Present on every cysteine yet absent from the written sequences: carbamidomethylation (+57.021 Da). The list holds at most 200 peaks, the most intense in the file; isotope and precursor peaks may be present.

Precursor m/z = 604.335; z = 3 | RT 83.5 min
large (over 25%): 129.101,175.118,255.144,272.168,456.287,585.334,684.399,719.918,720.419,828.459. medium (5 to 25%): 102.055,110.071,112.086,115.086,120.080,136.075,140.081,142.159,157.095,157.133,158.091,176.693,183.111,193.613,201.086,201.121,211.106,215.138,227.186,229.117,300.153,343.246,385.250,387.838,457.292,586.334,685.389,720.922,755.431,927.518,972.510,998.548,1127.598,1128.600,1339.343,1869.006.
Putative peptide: GVTDIRTLAAEVEAIPR (confidence 99%)
PTMs: none
Backbone bonds with an ion: 10 of 16
Source protein: Polyribonucleotide nucleotidyltransferase (pnp, Q8CJQ6)
Residues: 344-360
Measured neutral mass: 1809.983 Da
Residues the ladder does not order: G1-V2, T3-D4, I5-A9
Annotation: y1 at 175.118, y2 at 272.168, y3 at 385.250, y4 at 456.287, y5 at 585.334, y6 at 684.399, y13++ at 719.918, b2 at 157.095, b9 at 927.518, b10 at 998.548, b11 at 1127.598, y1-NH3 at 158.091, y2-NH3 at 255.144, a2 at 129.101, int. VT-H2O at 183.111, int. AE at 201.086, int. VT at 201.121, int. TL at 215.138, int. DI at 229.117, int. AEV at 300.153, immonium E at 102.055, immonium R-NH3 at 112.086, y4 isotope at 457.292, y5 isotope at 586.334, y13++ isotope at 720.419, y13++ 2nd isotope at 720.922, b11 isotope at 1128.600

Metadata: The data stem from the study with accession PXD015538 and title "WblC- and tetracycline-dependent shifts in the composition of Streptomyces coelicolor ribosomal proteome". Sampled organism(s): Streptomyces coelicolor A3(2). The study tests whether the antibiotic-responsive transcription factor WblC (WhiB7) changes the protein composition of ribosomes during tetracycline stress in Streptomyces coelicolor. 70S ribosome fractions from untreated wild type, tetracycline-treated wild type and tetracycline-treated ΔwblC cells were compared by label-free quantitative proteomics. Sample conditions: strain: A3(2); material: 70S ribosome fraction; genotype: wild type; treatment: untreated. enzyme=trypsin. Fragmentation was carried out by HCD, with Q Exactive as the instrument.